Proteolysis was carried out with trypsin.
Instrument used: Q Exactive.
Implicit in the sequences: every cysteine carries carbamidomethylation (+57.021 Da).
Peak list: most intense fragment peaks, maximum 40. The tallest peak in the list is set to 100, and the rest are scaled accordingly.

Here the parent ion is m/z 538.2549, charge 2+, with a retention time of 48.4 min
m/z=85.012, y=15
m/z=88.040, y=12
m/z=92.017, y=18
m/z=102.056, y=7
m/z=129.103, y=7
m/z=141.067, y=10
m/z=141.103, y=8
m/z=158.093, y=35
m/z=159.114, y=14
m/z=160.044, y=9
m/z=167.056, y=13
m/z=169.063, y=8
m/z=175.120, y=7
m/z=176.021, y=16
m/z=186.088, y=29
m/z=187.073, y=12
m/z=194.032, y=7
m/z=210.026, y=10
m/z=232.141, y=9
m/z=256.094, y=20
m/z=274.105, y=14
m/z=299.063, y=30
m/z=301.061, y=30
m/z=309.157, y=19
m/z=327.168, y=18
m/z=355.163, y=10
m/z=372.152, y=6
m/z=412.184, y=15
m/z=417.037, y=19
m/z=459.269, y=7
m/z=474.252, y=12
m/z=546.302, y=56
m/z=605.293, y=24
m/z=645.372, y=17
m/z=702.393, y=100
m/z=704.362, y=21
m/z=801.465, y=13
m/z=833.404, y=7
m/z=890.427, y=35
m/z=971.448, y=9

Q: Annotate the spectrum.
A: y1 +R 175.120, y4 +MAP 474.252, y5 +M 605.293, y6 +V 704.362, y7 +E 833.404, y8 +G 890.427, b2 +NA 186.088, b4 +GE 372.152, b2-NH3 169.063, a2 158.093, imm E 102.056

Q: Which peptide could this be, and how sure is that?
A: NAGEVMMAPR 0.99
Probably mixed in: EGSVGVSNLGR (2+), giving b2 187.073, y2 232.141, b3 274.105, y4 459.269, y5 546.302, y6 645.372, y7 702.393, y8 801.465